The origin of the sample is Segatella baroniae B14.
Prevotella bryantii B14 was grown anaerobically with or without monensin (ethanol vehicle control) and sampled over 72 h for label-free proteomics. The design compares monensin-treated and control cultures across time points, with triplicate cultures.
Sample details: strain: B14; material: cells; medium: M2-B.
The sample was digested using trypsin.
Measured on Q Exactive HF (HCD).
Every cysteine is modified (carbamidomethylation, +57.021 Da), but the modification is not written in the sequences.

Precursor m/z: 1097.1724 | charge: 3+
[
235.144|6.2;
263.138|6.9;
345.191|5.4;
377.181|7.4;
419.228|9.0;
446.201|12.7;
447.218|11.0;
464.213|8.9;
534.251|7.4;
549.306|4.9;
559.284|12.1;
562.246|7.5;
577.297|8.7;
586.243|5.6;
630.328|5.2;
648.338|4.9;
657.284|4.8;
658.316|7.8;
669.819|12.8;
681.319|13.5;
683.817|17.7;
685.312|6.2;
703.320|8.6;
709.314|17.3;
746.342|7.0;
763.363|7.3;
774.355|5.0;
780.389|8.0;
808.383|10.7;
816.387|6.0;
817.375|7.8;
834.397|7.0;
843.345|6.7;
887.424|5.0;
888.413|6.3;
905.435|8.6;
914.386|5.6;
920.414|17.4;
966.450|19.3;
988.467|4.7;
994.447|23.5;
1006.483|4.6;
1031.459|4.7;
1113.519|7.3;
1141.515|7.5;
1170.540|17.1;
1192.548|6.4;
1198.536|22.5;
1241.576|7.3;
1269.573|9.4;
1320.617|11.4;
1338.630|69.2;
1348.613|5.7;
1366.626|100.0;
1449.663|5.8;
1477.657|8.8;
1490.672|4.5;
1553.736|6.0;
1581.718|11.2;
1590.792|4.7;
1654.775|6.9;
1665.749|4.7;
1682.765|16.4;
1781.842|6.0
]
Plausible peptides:
  VYNSIADAATGESGTAVTSQPAGFGEVFDGS[Formyl]QK - medium
  VYNSIADAATGESGTAVTS[Formyl]QPAGFGEVFDGSQK - very low
Positional isomers that this scan does not fully resolve.
Precursor neutral mass: 3288.495 Da
Peak assignments, taking the likeliest candidate: y13 (1366.626) | y9 (994.447) | y11 (1198.536) | y13^2+ (683.817) | y6 (709.314) | y16 (1682.765) | b4-18 (446.201) | b5-18 (559.284) | y15 (1581.718) | y4 (447.218) | y7 (808.383) | y12 (1269.573) | b4 (464.213) | y14-17 (1477.657) | b5 (577.297) | b9 (905.435) | b8-17 (817.375) | y10 (1141.515) | y5 (562.246) | b3 (377.181) | b7 (763.363) | b8 (834.397) | b2 (263.138) | b12 (1192.548) | b9-17 (888.413) | a2 (235.144) | b8-18 (816.387) | y17 (1781.842) | y13-18 (1348.613) | b6-18 (630.328) | b9-18 (887.424) | a5 (549.306) | b6 (648.338) | y16-17 (1665.749) | b10-18 (988.467) | b10 (1006.483) | b16-18 (1490.672)